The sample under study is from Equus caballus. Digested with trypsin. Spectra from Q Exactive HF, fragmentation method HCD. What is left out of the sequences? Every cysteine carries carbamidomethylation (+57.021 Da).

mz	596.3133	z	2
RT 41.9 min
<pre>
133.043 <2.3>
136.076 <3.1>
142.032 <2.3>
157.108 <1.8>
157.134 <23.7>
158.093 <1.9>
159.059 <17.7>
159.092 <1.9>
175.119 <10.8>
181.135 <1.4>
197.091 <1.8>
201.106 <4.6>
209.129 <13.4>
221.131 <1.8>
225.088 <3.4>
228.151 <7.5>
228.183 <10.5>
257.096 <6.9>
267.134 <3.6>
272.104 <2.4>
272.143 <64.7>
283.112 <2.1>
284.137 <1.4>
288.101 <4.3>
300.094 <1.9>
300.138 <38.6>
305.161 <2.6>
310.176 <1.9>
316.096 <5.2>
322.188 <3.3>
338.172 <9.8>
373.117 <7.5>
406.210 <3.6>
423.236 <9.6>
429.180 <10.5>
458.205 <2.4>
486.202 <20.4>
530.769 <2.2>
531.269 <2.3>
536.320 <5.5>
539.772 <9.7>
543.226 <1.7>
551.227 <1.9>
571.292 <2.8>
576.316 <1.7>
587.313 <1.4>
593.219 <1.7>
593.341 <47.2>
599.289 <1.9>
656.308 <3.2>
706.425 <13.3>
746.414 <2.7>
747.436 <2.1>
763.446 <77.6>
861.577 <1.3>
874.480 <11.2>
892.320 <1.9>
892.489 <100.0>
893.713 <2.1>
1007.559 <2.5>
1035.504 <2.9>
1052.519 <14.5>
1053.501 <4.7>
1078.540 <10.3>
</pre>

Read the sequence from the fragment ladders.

With a charge of 2+, the precursor at m/z 596.3133 amounts to 1190.612 Da as a neutral molecule.

y series read C-terminus first; origin at water plus a proton (19.018):
y1 175.119: +156.101 = R
y2 322.188: +147.069 = F
y3 423.236: +101.048 = T
y4 536.320: +113.084 = L/I
y5 593.341: +57.021 = G
y6 706.425: +113.084 = L/I
y7 763.446: +57.021 = G
y8 892.489: +129.043 = E
y9 1052.519: +160.030 = C(+57.02)
Delta mass, final y ion to intact peptide (MH+): 139.10 = L/I with the terminal +26.02

b ions: N-terminus first, starting mass one proton (1.007):
b(n) 300.138: +299.131 = a gap (residues unknown)
b(n) 429.180: +129.042 = E
b(n) 486.202: +57.022 = G
b(n) 599.289: +113.087 = L/I
b(n) 656.308: +57.019 = G

The match is [+26.0157]-ICEGLGLTFR (calculated mass 1190.612 Da). These steps cannot tell L from I.

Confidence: 0.85
Assigned peaks:
m/z 175.119: y1
m/z 322.188: y2
m/z 423.236: y3
m/z 536.320: y4
m/z 593.341: y5
m/z 706.425: y6
m/z 763.446: y7
m/z 892.489: y8
m/z 1052.519: y9
m/z 300.138: b2
m/z 429.180: b3
m/z 486.202: b4
m/z 599.289: b5
m/z 656.308: b6
m/z 157.108: y1-18
m/z 158.093: y1-17
m/z 305.161: y2-17
m/z 406.210: y3-17
m/z 576.316: y5-17
m/z 746.414: y7-17
m/z 874.480: y8-18
m/z 272.143: a2
m/z 458.205: a4
m/z 571.292: a5
m/z 587.313: precursor-18^2+
m/z 133.043: imm. C(cam)